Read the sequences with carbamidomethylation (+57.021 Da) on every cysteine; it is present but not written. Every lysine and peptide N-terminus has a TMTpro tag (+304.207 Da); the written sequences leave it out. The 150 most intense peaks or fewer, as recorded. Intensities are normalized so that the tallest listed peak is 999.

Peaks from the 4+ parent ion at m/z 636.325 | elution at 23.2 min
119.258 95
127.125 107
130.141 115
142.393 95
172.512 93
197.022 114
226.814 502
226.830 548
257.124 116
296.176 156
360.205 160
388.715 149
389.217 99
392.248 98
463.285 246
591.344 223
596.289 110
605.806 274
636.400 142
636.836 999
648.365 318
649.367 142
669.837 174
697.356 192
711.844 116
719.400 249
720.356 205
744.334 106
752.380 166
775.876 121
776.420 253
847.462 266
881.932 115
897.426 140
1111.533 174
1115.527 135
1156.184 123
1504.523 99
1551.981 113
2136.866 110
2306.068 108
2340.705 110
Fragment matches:
| m/z | ion |
|---|---|
| 605.806 | y11++ |
| 669.837 | y12++ +Q |
| 720.356 | y13++ +T |
| 392.248 | b1+ +S |
| 463.285 | b2+ +A |
| 591.344 | b3+ +Q |
| 648.365 | b4+ +G |
| 719.400 | b5+ +A |
| 776.420 | b6+ +G |
| 847.462 | b7+ +A |
| 711.844 | y13-NH3++ |
| 775.876 | y14-NH3++ |
| 257.124 | int(AQG) |
| 127.125 | reporter ion |
| 130.141 | reporter ion |
| 649.367 | b4+ M+1 |
Possible identities:
1) SAQGAGAQQTQGGGQRPDS(+27.99)RPR (35%)

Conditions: Enzyme: trypsin. The mass spectrometer was Orbitrap Fusion Lumos.